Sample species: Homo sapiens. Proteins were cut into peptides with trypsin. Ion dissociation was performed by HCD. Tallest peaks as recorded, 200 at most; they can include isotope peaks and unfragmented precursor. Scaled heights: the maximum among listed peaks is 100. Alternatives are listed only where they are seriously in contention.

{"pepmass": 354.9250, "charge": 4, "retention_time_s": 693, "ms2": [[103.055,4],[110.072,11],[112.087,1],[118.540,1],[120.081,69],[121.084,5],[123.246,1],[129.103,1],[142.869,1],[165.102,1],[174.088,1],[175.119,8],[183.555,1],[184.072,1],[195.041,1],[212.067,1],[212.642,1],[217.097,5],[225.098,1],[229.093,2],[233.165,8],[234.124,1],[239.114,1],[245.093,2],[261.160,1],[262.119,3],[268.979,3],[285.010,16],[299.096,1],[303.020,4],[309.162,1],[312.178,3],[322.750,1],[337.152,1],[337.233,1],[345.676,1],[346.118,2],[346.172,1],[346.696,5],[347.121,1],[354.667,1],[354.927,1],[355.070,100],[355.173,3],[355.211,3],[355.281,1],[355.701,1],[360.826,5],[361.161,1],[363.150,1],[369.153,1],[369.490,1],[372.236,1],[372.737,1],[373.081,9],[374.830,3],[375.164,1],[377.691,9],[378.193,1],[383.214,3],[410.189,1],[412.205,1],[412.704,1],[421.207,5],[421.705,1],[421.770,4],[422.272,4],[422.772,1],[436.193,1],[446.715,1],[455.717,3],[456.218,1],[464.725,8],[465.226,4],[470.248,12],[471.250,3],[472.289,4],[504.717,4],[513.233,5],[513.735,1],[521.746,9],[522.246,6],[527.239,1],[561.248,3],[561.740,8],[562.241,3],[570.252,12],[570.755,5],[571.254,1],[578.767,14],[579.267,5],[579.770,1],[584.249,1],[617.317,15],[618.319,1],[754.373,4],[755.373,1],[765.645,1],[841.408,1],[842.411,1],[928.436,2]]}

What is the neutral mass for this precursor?
Neutral mass = 4 × (m/z − 1.00728) = 1415.671 Da.

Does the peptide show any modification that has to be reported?
Nope.

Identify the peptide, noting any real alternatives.
IFNNSSHFSAHR
Estimated probability: 99%

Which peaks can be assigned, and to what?
Imm-F 120.081
y5 617.317
y10++ 578.767
y10-NH3++ 570.252
y4 470.248
Imm-H 110.072
y9++ 521.746
y6++ 377.691
y8++ 464.725
y1 175.119
a2 233.165
y9++ 13C 522.246
y10-NH3++ 13C 570.755
y7++ 421.207
y9-NH3++ 513.233
y10++ 13C 579.267
Imm-F 13C 121.084
y6 754.373
y8++ 13C 465.226
y3 383.214
y2 312.178
internal FN 262.119
y8-H2O++ 455.717
y4 13C 471.250
internal NN 229.093
y8 928.436
y5++ 309.162
y5 13C 618.319
y9-NH3++ 13C 513.735
y7 841.408
internal SH 225.098
y7++ 13C 421.705
y10-NH3++ 13C2 571.254
y8-H2O++ 13C 456.218
y6++ 13C 378.193
y7 13C 842.411
y6 13C 755.373
internal FN-CO 234.124
Imm-R-NH3 112.087
y7-H2O++ 412.205
y10++ 13C2 579.770
precursor++++ 354.927
b2 261.160

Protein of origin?
Zinc finger and SCAN domain-containing protein 32 (ZSCAN32, Q9NX65), residues 641 to 652.

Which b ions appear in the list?
b2.

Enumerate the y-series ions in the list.
y1, y2, y3, y4, y5, y6, y7, y8, y9 and y10.

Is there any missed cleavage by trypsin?
Missed sites: 0.